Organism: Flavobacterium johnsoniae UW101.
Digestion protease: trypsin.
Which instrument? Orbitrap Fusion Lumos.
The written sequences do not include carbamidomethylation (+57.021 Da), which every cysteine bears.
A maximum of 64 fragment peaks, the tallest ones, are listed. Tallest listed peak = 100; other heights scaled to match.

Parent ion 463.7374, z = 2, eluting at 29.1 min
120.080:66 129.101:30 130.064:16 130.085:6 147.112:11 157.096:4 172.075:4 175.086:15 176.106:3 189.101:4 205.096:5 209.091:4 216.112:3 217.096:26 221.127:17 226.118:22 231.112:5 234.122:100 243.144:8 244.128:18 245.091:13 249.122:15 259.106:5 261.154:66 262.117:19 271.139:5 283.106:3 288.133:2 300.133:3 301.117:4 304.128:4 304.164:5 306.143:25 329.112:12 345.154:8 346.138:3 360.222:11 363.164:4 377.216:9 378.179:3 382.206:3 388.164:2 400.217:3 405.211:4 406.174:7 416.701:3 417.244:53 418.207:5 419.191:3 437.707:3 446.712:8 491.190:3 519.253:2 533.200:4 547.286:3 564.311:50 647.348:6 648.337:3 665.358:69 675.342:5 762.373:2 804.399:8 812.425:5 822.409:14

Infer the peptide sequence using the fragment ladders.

For precursor m/z 463.7374 and charge 2+: neutral mass 925.460 Da.

y ions in order from the C-terminus, measured from water plus a proton (19.018):
y1 147.112: +128.094 = K
y2 261.154: +114.042 = N
y3 360.222: +99.068 = V
y4 417.244: +57.022 = G
y5 564.311: +147.067 = F
y6 665.358: +101.047 = T
y7 812.425: +147.067 = F
Step from the final y ion to the whole peptide (MH+): 114.04 = N

b fragments, read from the N-terminus, starting with one proton (1.007):
b2 262.117: +261.110 = a gap consistent with F + N
b3 363.164: +101.047 = T

The peptide NFTFGVNK is the match, with a theoretical mass of 925.466 Da.

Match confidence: 0.99
Annotation:
* 147.112 = y1
* 261.154 = y2
* 360.222 = y3
* 417.244 = y4
* 564.311 = y5
* 665.358 = y6
* 812.425 = y7
* 262.117 = b2
* 363.164 = b3
* 129.101 = y1-H2O
* 130.085 = y1-NH3
* 243.144 = y2-H2O
* 244.128 = y2-NH3
* 400.217 = y4-NH3
* 547.286 = y5-NH3
* 647.348 = y6-H2O
* 648.337 = y6-NH3
* 245.091 = b2-NH3
* 345.154 = b3-H2O
* 346.138 = b3-NH3
* 234.122 = a2
* 157.096 = int GV
* 205.096 = int FG
* 221.127 = int FT-CO
* 231.112 = int FT-H2O
* 249.122 = int FT
* 271.139 = int GVN
* 288.133 = int TFG-H2O
* 304.164 = int FGV
* 306.143 = int TFG
* 405.211 = int TFGV
* 418.207 = int FGVN
* 120.080 = Imm-F